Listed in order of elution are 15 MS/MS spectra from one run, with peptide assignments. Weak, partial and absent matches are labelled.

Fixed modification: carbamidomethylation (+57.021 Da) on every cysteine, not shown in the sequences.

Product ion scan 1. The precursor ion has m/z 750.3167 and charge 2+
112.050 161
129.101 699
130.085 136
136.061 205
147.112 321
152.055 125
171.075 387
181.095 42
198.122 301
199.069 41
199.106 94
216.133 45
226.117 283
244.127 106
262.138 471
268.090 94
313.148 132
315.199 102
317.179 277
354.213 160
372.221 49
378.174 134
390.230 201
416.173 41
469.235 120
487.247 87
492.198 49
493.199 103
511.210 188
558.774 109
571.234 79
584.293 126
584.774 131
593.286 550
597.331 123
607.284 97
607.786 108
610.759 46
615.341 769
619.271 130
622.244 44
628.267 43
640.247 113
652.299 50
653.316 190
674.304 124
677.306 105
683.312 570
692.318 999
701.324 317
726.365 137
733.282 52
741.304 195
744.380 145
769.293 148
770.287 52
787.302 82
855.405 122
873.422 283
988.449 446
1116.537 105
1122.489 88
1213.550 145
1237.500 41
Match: ESS[Phospho]KDEEPQKDK (likely, 75%); else ES[Phospho]SKDEEPQKDK (long shot, 20%)
The doubt is over which residue is modified.
Peak identities (best match):
129.10  y1-H2O
130.09  y1-NH3
147.11  y1
199.07  b2-H2O
244.13  y2-H2O
262.14  y2
354.21  internal PQK
372.22  y3-H2O
390.23  y3
469.24  internal PQKD
558.77  y9++
593.29  y10-H3PO4++
597.33  y5-H2O
615.34  y5
628.27  b11-H3PO4++
701.32  parent-H3PO4++
726.37  y6-H2O
741.30  parent-H2O++
744.38  y6
787.30  b7-H3PO4
855.41  y7-H2O
873.42  y7
988.45  y8
1116.54  y9

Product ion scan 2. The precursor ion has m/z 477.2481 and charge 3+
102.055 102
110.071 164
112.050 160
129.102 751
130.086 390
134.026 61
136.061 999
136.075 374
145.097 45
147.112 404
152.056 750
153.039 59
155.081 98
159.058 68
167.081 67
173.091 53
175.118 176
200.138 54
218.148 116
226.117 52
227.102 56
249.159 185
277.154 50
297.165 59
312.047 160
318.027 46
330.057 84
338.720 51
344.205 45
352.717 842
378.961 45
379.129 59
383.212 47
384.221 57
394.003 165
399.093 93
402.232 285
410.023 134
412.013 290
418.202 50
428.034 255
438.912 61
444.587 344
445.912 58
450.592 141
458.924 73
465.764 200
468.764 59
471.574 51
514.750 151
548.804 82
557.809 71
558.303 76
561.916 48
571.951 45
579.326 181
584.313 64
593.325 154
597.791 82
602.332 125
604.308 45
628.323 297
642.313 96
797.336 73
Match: KRRPPS[Phospho]PEPSAK (very likely, 90%)
Peak identities:
102.06  Imm-E
129.10  y1-H2O
130.09  y1-NH3
147.11  y1
200.14  y2-H2O
218.15  y2
352.72  b6-H3PO4++
384.22  y4-H2O
402.23  y4
444.59  parent-H3PO4+++
465.76  b8-H3PO4++
471.57  parent-NH3+++
514.75  b8++
557.81  b10-H3PO4++
593.33  b11-H3PO4++
597.79  b10-H2O++
602.33  y11-H3PO4++
628.32  y6
642.31  b11++

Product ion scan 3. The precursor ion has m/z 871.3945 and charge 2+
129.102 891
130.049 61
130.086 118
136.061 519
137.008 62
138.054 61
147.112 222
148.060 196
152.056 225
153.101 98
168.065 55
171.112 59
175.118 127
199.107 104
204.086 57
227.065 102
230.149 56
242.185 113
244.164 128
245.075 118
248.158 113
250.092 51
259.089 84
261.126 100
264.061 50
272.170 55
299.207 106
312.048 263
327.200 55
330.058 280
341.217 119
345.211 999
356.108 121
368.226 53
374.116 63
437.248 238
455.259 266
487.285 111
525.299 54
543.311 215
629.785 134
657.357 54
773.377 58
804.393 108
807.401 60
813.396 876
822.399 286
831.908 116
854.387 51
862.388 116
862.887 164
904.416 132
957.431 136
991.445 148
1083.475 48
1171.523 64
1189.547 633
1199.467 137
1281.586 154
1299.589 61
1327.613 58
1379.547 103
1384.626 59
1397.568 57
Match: KLGSS[Phospho]PTSSCNPTPTK (very likely, 90%); else KLGS[Phospho]SPTSSCNPTPTK (long shot, 5%)
The doubt is over which residue is modified.
Peak identities (best match):
129.10  y1-H2O
130.09  y1-NH3
147.11  y1
171.11  internal LG
199.11  internal PT
230.15  y2-H2O
242.19  b2
248.16  y2
299.21  b3
327.20  y3-H2O
345.21  y3
368.23  b4-H2O
455.26  b5-H3PO4
525.30  y5-H2O
543.31  y5
629.79  y12-H3PO4++
657.36  y6
822.40  parent-H3PO4++
862.39  parent-H2O++
862.89  parent-H2O++ iso1
904.42  y8
991.45  y9
1189.55  y11
1199.47  b11
1299.59  b13-H3PO4
1379.55  b13-H2O
1397.57  b13

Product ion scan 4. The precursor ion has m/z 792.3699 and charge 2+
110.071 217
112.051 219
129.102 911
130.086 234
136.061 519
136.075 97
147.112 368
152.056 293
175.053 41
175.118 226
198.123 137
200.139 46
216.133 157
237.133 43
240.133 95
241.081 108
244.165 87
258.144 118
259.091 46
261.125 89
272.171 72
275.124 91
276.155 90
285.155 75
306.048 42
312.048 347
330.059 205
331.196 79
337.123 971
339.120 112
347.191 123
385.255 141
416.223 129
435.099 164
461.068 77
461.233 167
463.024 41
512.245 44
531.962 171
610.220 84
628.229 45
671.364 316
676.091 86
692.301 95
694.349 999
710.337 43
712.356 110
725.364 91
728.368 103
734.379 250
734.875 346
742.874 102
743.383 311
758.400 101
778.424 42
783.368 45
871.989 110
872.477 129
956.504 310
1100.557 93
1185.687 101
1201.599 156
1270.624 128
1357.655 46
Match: KSS[Phospho]TGSPTSPLNAEK (toss-up, 45%); else KSS[Phospho]TGSPTSPINAEK (toss-up, 45%)
The sequence fits with Ile and with Leu.
Peak identities (best match):
129.10  y1-H2O
130.09  y1-NH3
147.11  y1
198.12  b2-H2O
216.13  b2
258.14  y2-H2O
276.16  y2
285.16  b3-H3PO4
347.19  y3
461.23  y4
610.22  b6-H2O
628.23  b6
671.36  y6
743.38  parent-H3PO4++
758.40  y7
956.50  y9
1100.56  y11
1201.60  y12
1270.62  y13-H3PO4
1357.66  y14-H3PO4

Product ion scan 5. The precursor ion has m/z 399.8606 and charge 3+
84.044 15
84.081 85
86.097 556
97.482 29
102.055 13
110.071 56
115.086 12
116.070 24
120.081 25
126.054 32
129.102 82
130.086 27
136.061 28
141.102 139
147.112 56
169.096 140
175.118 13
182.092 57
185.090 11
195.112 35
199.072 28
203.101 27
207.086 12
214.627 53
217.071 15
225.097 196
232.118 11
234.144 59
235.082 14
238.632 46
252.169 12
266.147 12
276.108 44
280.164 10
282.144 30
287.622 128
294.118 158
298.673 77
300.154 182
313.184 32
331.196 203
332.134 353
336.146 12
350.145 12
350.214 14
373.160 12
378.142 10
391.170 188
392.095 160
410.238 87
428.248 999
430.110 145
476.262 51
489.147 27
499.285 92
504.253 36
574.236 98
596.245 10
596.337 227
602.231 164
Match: SHS[Phospho]PLPAPPSK (near certain, 98%)
Peak identities:
84.08  Imm-K-NH3
86.10  Imm-L/I
110.07  Imm-H
129.10  y1-H2O
130.09  y1-NH3
141.10  internal PA-CO
147.11  y1
169.10  internal PA
185.09  internal PS
195.11  internal PP
207.09  b2-H2O
214.63  y4++
225.10  b2
234.14  y2
266.15  internal PAP
282.14  internal PPS
294.12  b3-H3PO4
298.67  y6++
313.18  y3-H2O
331.20  y3
350.15  b6++
378.14  internal S[Phospho]PL
391.17  b4-H3PO4
392.10  b3
410.24  y4-H2O
428.25  y4
489.15  b4
499.29  y5
504.25  b5-H3PO4
574.24  a5
596.34  y6
602.23  b5

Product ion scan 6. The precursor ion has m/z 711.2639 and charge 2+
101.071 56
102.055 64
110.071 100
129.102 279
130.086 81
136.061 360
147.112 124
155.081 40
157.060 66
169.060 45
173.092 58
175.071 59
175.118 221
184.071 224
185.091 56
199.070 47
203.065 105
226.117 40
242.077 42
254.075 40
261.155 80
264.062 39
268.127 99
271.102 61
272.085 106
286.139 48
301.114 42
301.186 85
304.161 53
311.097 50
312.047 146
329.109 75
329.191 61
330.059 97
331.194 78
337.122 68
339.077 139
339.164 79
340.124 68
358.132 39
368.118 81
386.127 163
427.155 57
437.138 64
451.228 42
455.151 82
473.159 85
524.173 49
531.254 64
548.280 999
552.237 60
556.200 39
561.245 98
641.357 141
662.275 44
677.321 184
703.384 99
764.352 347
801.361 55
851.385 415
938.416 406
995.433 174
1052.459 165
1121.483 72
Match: SDS[Phospho]GGSSSEPFER (near certain, 99%)
Peak identities:
102.06  Imm-E
175.07  a2
175.12  y1
203.07  b2
272.09  b3-H3PO4
304.16  y2
329.11  b4-H3PO4
386.13  b5-H3PO4
451.23  y3
473.16  b6-H3PO4
531.25  y4-NH3
548.28  y4
561.25  y11-H3PO4++
662.28  parent-H3PO4++
677.32  y5
764.35  y6
851.39  y7
938.42  y8
995.43  y9
1052.46  y10
1121.48  y11-H3PO4

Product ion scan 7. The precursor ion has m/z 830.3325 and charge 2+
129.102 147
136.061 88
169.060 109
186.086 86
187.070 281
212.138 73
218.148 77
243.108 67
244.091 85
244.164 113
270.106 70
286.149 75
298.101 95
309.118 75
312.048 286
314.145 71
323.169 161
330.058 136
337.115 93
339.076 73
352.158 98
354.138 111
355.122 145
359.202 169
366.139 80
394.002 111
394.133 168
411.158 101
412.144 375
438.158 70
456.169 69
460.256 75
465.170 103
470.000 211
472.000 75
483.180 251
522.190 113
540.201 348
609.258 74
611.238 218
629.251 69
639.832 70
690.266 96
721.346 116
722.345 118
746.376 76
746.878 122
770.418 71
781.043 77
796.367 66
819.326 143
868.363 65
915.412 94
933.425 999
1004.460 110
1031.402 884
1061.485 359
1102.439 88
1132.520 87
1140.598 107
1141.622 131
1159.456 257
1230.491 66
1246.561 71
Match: EGEGGAGAPDSSSFS[Phospho]PK (very likely, 95%)
Peak identities:
129.10  y1-H2O
169.06  b2-H2O
186.09  internal GGA
187.07  b2
243.11  internal GGAG
244.09  internal GEG
244.16  y2
298.10  b3-H2O
355.12  b4-H2O
394.13  y3-NH3
411.16  y3
412.14  b5-H2O
460.26  y4-H3PO4
483.18  b6-H2O
540.20  b7-H2O
611.24  b8-H2O
629.25  b8
721.35  y7-H3PO4
819.33  y7
933.43  y9-H3PO4
1004.46  y10-H3PO4
1031.40  y9
1061.49  y11-H3PO4
1102.44  b13
1132.52  y12-H3PO4
1159.46  y11
1230.49  y12
1246.56  y14-H3PO4

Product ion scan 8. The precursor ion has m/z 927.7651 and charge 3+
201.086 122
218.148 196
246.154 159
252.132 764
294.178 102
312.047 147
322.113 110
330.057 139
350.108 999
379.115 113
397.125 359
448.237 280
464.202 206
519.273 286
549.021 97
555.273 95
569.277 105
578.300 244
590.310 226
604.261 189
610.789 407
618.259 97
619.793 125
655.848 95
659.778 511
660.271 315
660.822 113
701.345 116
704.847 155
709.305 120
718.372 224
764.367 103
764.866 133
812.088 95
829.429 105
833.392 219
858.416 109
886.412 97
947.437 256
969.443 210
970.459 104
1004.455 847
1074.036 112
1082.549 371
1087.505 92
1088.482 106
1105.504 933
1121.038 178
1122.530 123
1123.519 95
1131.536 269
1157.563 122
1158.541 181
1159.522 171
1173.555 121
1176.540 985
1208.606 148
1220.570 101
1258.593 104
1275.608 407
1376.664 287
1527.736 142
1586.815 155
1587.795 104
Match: AVPAT[Phospho]PPRTGS[Phospho]PLTVATGNDQAATEAK (very likely, 95%)
Peak identities:
201.09  internal EA
218.15  y2
350.11  internal PAT[Phospho]
448.24  y4
519.27  y5
590.31  y6
701.35  y7-NH3
704.85  b14-H3PO4++
718.37  y7
833.39  y8
947.44  y9
1004.46  y10
1082.55  y22-H3PO4++
1088.48  y11-NH3
1105.50  y11
1122.53  y22-H2O++
1131.54  y22++
1158.54  y12-H2O
1159.52  y12-NH3
1176.54  y12
1275.61  y13
1376.66  y14

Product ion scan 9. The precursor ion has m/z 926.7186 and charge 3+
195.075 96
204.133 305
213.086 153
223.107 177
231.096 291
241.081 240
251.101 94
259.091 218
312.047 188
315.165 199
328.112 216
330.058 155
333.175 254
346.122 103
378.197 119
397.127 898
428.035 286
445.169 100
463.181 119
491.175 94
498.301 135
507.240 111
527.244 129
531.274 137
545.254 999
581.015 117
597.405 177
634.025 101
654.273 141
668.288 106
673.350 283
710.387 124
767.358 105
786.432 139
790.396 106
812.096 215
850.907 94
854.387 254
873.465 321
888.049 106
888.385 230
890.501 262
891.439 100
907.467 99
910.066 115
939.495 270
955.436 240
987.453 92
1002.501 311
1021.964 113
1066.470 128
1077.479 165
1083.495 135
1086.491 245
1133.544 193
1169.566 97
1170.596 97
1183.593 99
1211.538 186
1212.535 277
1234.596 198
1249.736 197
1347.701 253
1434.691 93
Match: EESYES[Phospho]SGEHESLTMESLKPDEGK (very likely, 95%); else EESYESS[Phospho]GEHESLTMESLKPDEGK (long shot, 5%)
The doubt is over which residue is modified.
Peak identities (best match):
204.13  y2
213.09  internal PD
223.11  internal SY-CO
231.10  a2
241.08  b2-H2O
251.10  internal SY
259.09  b2
315.17  y3-H2O
328.11  b3-H2O
333.18  y3
346.12  b3
491.18  b4-H2O
527.24  y5-H2O
545.25  y5
673.35  y6
786.43  y7
850.91  y15++
873.47  y8
987.45  y18++
1002.50  y9
1021.96  y19-H3PO4++
1086.49  y20-H3PO4++
1133.54  y10
1211.54  y22-H3PO4++
1234.60  y11

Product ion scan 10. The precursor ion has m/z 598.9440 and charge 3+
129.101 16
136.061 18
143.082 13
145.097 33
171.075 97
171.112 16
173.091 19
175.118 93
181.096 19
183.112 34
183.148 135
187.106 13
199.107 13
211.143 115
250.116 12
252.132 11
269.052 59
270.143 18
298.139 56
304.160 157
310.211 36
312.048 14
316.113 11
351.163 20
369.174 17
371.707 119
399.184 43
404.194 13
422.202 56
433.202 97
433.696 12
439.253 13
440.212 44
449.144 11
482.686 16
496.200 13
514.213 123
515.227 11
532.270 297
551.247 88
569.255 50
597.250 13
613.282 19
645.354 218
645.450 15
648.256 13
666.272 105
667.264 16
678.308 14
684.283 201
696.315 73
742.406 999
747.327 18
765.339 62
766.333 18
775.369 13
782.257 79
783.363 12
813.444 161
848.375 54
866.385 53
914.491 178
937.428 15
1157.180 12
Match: ST[Phospho]PTAEDVTAPLVEER (likely, 65%); else S[Phospho]TPTAEDVTAPLVEER (long shot, 30%)
The doubt is over which residue is modified.
Peak identities (best match):
145.10  internal TA-CO
171.08  b2-H3PO4
171.11  internal PT-CO
173.09  internal TA
175.12  y1
181.10  internal PT-H2O
183.15  internal PL-CO
199.11  internal PT
211.14  internal PL
252.13  internal PTA-H2O
269.05  b2
270.14  internal PTA
304.16  y2
310.21  internal PLV
316.11  internal AED
369.17  b4-H3PO4
371.71  y6++
399.18  internal PTAE
433.20  y3
439.25  internal PLVE
440.21  b5-H3PO4
449.14  b4-H2O
514.21  internal PTAED
532.27  y4
569.26  b6-H3PO4
613.28  internal PTAEDV
645.35  y5
684.28  b7-H3PO4
742.41  y6
782.26  b7
813.44  y7
914.49  y8

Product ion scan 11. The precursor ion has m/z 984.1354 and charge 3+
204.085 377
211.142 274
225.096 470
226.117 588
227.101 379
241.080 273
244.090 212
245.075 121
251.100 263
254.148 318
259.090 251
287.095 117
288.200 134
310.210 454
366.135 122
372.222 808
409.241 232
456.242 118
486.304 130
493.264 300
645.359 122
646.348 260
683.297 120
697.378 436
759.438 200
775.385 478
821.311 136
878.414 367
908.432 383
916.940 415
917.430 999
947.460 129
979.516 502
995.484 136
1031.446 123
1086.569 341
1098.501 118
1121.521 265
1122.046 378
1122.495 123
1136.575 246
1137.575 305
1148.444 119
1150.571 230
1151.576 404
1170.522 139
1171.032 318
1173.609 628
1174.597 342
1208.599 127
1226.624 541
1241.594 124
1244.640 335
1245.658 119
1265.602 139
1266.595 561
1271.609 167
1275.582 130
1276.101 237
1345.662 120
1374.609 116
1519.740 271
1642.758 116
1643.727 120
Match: MAPTPIPTRS[Phospho]PSDSSTASTPITEQIER (likely, 70%); else MAPTPIPTRSPS[Phospho]DSSTASTPITEQIER (long shot, 10%); else MAPTPIPT[Phospho]RSPSDSSTASTPITEQIER (long shot, 5%)
The doubt is over which residue is modified.
Peak identities (best match):
409.24  internal PTPI
493.26  y8++
775.39  y6
1086.57  y9
1121.52  y21-H3PO4++
1170.52  y21++
1171.03  y21++ iso1
1173.61  y10
1226.62  y11-H2O
1244.64  y11
1266.60  y23-H2O++
1275.58  y23++
1345.66  y12
1519.74  y14

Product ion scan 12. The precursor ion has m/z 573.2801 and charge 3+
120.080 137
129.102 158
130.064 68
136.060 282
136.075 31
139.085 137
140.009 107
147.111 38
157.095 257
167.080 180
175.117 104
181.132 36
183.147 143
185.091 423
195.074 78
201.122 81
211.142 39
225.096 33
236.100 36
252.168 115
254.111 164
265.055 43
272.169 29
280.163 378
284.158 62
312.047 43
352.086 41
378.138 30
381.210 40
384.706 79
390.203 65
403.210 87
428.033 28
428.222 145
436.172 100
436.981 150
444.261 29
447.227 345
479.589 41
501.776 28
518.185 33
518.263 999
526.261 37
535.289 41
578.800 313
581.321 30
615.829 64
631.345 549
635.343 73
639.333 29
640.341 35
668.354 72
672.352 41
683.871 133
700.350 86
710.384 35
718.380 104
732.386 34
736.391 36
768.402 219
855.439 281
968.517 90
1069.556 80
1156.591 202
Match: SPS[Phospho]PISTLSHLAGSAGR (likely, 70%); else S[Phospho]PSPISTLSHLAGSAGR (long shot, 25%)
The doubt is over which residue is modified.
Peak identities (best match):
157.10  a2
167.08  b2-H2O
175.12  y1
183.15  internal PI-CO
185.09  b2
201.12  internal IS
211.14  internal PI
225.10  internal SH
254.11  b3-H3PO4
265.06  internal PS[Phospho]
352.09  b3
378.14  internal S[Phospho]PI
384.71  y8++
390.20  y4
428.22  y9++
447.23  y5
518.26  y6
535.29  y11++
578.80  y12++
615.83  b13-H3PO4++
631.35  y7
635.34  y13++
683.87  y14++
718.38  y15-H3PO4++
768.40  y8
855.44  y9
968.52  y10
1069.56  y11
1156.59  y12

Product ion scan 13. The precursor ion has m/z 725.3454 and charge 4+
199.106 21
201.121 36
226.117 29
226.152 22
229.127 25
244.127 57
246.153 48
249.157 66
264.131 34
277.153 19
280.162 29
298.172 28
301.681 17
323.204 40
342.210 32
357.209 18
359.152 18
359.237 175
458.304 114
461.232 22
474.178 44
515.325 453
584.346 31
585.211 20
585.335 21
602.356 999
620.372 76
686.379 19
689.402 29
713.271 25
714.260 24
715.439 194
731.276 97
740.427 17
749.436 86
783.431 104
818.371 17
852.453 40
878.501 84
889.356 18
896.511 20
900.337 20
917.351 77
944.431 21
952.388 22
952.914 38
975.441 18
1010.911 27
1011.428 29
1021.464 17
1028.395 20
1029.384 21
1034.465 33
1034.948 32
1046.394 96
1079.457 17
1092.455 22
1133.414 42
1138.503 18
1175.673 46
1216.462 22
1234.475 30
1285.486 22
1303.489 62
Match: DKDDQEWESTS[Phospho]PPKPTVYISGVIAR (very likely, 95%)
Peak identities:
199.11  internal PT
201.12  internal TV
226.12  b2-H2O
226.15  internal PK
229.13  y2-NH3
244.13  b2
246.15  y2
249.16  internal YI-CO
277.15  internal YI
280.16  internal PTV-H2O
298.17  internal PTV
301.68  y6++
323.20  internal PPK
342.21  y3-NH3
357.21  internal ISGV
359.15  b3
359.24  y3
458.30  y4
461.23  internal PTVY
474.18  b4
515.33  y5
584.35  y6-H2O
585.21  b5-NH3
585.34  y6-NH3
602.36  y6
620.37  internal PPKPTV
686.38  internal PKPTVY
713.27  b6-H2O
715.44  y7
731.28  b6
740.43  y14-H2O++
749.44  y14++
878.50  y8
889.36  a7
917.35  b7
952.39  b16-H2O++
1010.91  b17++
1046.39  b8
1092.46  b18++
1175.67  y11
1216.46  b10-H2O
1234.48  b10
1303.49  b11-H3PO4

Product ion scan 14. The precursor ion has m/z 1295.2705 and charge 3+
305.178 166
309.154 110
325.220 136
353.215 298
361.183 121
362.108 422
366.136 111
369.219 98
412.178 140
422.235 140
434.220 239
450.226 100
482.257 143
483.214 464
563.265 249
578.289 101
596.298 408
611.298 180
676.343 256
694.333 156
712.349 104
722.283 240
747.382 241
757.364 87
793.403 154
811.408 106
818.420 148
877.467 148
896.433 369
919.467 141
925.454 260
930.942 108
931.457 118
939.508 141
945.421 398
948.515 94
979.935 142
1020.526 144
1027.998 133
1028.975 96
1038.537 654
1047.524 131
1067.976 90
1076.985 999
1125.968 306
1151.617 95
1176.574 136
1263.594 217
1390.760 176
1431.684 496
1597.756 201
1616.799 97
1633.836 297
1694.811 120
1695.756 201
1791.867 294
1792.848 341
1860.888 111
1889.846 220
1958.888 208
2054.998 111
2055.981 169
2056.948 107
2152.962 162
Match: DQPAALPLAAEETVNLPPS[Phospho]PPPS[Phospho]PASEQTAALEEASK (near certain, 99%)
Peak identities:
305.18  y3
353.22  internal PAAL
362.11  internal PPS[Phospho]
412.18  b4
422.24  internal NLPP
434.22  y4
482.26  internal PLAAE
483.21  b5
563.27  y5
578.29  b6-H2O
596.30  b6
611.30  internal PLAAEE
676.34  y6
747.38  y7
818.42  y8
877.47  b9
896.43  y18-H3PO4++
919.47  y9
945.42  y18++
948.52  b10
979.94  y19-H3PO4++
1047.52  y10
1076.99  y21-H3PO4++
1125.97  y21++
1176.57  y11
1263.59  y12
1431.68  y14
1597.76  y16-H3PO4
1616.80  b16-NH3
1633.84  b16
1694.81  y17-H3PO4
1695.76  y16
1791.87  y18-H3PO4
1889.85  y18
1958.89  y19-H3PO4
2152.96  y21-H3PO4

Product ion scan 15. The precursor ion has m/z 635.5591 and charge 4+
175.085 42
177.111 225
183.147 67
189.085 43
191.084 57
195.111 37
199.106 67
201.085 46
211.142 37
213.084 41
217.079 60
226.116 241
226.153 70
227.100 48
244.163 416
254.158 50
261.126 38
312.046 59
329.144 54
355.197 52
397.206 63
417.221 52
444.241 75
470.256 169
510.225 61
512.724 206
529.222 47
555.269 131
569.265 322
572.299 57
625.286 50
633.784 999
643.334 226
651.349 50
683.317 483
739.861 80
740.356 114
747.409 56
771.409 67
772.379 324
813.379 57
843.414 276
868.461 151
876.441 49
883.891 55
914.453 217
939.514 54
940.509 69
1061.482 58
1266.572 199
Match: RPYPHDEELEVLM[Oxidation]AAEAQAEPK (near certain, 99%)
Peak identities:
199.11  internal EP-CO
201.09  internal AE
226.15  y2-H2O
227.10  internal EP
244.16  y2
254.16  b2
261.13  internal LM[Oxidation]
329.14  internal EAQ
355.20  y3-H2O
417.22  b3
444.24  y4
512.72  b8++
555.27  y5-NH3
569.27  b9++
572.30  y5
633.78  b10++
643.33  y6
683.32  b11++
739.86  b12++
772.38  y7
813.38  b13++
843.41  y8
914.45  y9
1061.48  y10
1266.57  b10

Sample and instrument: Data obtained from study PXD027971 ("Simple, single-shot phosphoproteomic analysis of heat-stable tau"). Species listed for the study: Macaca mulatta and Rattus norvegicus. For digestion, trypsin was used. Data were collected on Q Exactive.